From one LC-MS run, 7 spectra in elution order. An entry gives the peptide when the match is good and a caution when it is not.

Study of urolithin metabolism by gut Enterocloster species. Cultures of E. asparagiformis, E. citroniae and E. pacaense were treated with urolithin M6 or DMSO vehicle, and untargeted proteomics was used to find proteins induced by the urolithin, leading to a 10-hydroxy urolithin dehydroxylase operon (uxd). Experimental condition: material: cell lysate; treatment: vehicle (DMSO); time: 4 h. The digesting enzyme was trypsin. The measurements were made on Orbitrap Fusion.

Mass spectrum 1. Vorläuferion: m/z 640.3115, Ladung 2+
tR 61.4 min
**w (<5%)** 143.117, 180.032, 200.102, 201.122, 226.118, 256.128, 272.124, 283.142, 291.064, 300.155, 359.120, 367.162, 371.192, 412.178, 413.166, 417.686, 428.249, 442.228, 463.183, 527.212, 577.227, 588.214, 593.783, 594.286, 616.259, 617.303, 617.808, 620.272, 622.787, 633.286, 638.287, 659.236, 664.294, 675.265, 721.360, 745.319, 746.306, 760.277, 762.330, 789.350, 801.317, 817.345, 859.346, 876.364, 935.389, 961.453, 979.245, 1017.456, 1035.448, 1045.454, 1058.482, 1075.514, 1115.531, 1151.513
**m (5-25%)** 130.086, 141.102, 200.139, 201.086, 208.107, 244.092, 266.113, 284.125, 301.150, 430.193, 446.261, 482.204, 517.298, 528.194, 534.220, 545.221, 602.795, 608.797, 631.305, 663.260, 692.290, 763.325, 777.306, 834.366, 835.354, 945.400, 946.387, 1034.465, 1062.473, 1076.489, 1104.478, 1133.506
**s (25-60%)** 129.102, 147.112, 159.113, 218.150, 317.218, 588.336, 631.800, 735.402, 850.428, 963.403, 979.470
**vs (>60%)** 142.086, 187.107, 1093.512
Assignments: 147.112 y1, 218.150 y2, 317.218 y3, 446.261 y4, 517.298 y5, 588.336 y6, 735.402 y7, 850.428 y8, 979.470 y9, 1093.512 y10, 301.150 b2, 430.193 b3, 545.221 b4, 692.290 b5, 763.325 b6, 834.366 b7, 417.686 b7^2, 963.403 b8, 482.204 b8^2, 1062.473 b9, 1133.506 b10, 129.102 y1-H2O, 130.086 y1-NH3, 200.139 y2-H2O, 201.122 y2-NH3, 428.249 y4-H2O, 961.453 y9-H2O, 1075.514 y10-H2O, 1076.489 y10-NH3, 283.142 b2-H2O, 284.125 b2-NH3, 412.178 b3-H2O, 413.166 b3-NH3, 527.212 b4-H2O, 528.194 b4-NH3, 675.265 b5-NH3, 745.319 b6-H2O, 746.306 b6-NH3, 817.345 b7-NH3, 945.400 b8-H2O, 946.387 b8-NH3, 1045.454 b9-NH3, 159.113 a1, 664.294 a5, 631.305 prec-H2O^2, 631.800 prec-NH3^2, 201.086 internal-AE, 244.092 internal-NE, 272.124 internal-AAE, 300.155 internal-AEV, 359.120 internal-NED, 371.192 internal-AAEV, 463.183 internal-EDFA
Sequence: K(cm)NEDFAAEVAK
Confidence: 75%

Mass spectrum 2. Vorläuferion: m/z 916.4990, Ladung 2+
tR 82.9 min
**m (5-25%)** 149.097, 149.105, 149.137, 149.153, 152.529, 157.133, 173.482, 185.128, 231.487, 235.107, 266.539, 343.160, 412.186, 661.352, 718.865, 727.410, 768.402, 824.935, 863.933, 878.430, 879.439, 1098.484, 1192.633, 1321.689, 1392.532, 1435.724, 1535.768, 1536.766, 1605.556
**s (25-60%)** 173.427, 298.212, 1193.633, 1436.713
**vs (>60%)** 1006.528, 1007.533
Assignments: 1006.528 y9, 1192.633 y11, 1321.689 y12, 661.352 y12^2, 1435.724 y13, 185.128 b2, 298.212 b3, 727.410 b7, 157.133 a2, 343.160 internal-VNQ(deam), 1007.533 y9 M+1
Sequence: AIIVNQ(deam)SVPGTTEAFRK
Confidence: 50%
Other contenders: AIIVN(deam)QSVPGTTEAFRK, probability 35%

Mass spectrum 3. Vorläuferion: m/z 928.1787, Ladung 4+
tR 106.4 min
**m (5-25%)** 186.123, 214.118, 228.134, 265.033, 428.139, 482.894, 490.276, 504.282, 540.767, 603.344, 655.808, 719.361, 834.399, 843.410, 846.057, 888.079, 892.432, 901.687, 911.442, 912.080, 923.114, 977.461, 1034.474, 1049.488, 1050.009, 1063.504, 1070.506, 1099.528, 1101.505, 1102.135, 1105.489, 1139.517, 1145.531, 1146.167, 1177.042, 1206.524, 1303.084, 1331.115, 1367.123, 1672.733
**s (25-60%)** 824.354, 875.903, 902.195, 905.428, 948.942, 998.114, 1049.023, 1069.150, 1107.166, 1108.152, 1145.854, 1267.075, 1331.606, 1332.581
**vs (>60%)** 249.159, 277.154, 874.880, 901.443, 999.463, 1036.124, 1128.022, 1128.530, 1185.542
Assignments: 540.767 y8^2, 719.361 y11^2, 905.428 y14^2, 948.942 y15^2, 999.463 y16^2, 1099.528 y18^2, 1128.022 y19^2, 1185.542 y20^2, 1267.075 y21^2, 1331.115 y23^2, 1036.124 y28^3, 1069.150 y29^3, 1107.166 y30^3, 277.154 b2, 504.282 b4, 603.344 b5, 977.461 b9, 892.432 y6-NH3, 1063.504 y8-NH3, 1177.042 y20-NH3^2, 249.159 a2, 186.123 internal-NV-CO, 214.118 internal-NV, 228.134 internal-IN, 1128.530 y19^2 M+1, 1331.606 y23^2 M+1
Sequence: YLINVDGSDAGAYDGTVTSGWEKNDNGQWTYRR at M+1
Confidence: 90%
Formula: C161H234N46O56
Species: Enterocloster citroniae

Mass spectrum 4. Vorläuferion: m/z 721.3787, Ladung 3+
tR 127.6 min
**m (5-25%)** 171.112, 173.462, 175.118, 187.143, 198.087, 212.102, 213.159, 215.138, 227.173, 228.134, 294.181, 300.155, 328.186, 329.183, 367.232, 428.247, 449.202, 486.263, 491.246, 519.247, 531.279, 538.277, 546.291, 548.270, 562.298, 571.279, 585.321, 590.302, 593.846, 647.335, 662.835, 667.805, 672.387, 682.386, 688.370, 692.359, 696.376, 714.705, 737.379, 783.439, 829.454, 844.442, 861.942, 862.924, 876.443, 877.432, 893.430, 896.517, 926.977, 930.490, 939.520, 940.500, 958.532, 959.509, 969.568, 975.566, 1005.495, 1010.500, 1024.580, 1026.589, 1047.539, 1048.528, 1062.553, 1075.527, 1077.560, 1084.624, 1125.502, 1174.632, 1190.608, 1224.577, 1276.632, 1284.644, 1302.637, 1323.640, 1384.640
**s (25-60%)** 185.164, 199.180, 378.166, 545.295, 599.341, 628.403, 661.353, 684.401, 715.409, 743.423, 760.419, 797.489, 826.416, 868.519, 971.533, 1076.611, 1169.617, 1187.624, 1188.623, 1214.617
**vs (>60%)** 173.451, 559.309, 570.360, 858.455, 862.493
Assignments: 570.360 y5, 684.401 y6, 797.489 y7, 868.519 y8, 969.568 y9, 1026.589 y10, 1302.637 y12, 213.159 b2, 328.186 b3, 491.246 b4, 661.353 b6, 760.419 b7, 185.164 a2, 378.166 internal-VDY, 449.202 internal-DYVA
Sequence: LVDYVAVVDC[+58.0055]GTALNPNLVK at M+1
Confidence: 90%
Species: [Clostridium] asparagiforme

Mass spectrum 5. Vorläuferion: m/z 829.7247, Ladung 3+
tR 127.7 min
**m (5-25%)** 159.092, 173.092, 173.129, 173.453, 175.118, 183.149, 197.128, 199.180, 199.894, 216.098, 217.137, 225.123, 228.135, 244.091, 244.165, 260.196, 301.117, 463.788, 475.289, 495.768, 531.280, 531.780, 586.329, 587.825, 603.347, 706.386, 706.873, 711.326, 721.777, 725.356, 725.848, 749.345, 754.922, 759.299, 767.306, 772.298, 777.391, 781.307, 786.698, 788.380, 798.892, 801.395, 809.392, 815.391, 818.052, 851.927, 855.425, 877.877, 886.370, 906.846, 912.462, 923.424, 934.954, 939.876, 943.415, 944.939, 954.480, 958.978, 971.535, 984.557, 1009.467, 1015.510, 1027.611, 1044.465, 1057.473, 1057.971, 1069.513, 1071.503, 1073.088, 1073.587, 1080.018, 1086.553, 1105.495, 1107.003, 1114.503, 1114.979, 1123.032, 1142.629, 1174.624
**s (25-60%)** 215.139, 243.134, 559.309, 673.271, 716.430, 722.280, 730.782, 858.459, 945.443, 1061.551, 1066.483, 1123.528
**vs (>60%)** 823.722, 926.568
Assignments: 260.196 y2, 475.289 y5, 603.347 y6, 716.430 y7, 926.568 y9, 463.788 y9^2, 1027.611 y10, 1142.629 y11, 725.356 y14^2, 798.892 y15^2, 944.939 y17^2, 1009.467 y18^2, 1066.483 y19^2, 711.326 y19^3, 1123.032 y20^2, 243.134 b2, 586.329 y6-NH3, 1057.473 y19-H2O^2, 1057.971 y19-NH3^2, 1114.503 y20-NH3^2, 225.123 b2-H2O, 215.139 a2, 823.722 prec-H2O^3, 216.098 internal-GSA, 945.443 y17^2 M+1, 1123.528 y20^2 M+1
Sequence: ELLNEYEFPGDDTPIIQGSALK with a calcium ion in place of two protons (+37.947 Da) (unlocalised)
Confidence: 90%

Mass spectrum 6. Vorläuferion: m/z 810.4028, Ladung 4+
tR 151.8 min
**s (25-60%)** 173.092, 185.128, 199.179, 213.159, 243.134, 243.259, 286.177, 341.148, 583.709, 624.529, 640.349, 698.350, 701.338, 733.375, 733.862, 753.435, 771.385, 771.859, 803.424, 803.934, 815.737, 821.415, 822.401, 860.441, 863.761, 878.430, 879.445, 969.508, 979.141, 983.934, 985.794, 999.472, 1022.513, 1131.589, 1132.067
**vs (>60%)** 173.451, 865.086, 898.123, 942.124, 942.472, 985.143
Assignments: 640.349 y6, 753.435 y7, 969.508 y9, 1131.589 y21^2, 821.415 y23^3, 865.086 y24^3, 898.123 y25^3, 1022.513 y28^3, 173.092 b2, 286.177 b3
Sequence: TAIEMVMEALQDADHGVIKDTSEISAIGHR at M+1
Confidence: 90%
Formula: C136H225N39O48S2

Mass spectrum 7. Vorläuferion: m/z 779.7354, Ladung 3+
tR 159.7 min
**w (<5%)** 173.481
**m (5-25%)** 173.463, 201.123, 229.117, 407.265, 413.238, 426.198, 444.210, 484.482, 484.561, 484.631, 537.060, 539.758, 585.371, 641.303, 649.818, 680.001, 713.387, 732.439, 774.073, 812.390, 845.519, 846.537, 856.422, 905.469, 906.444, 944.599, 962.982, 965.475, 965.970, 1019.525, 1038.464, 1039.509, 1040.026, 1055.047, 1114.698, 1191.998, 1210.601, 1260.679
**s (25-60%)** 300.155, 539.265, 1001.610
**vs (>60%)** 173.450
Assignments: 407.265 y3, 1260.679 y11, 812.390 y14^2, 906.444 y16^2, 962.982 y17^2, 1019.525 y18^2, 1055.047 y19^2, 229.117 b2, 300.155 b3, 413.238 b4, 201.123 a2, 444.210 internal-LNSE
Sequence: DLALITSLPDPVVLNSEDFIK with a calcium ion in place of two protons (+37.947 Da); the site is not settled
Confidence: 40%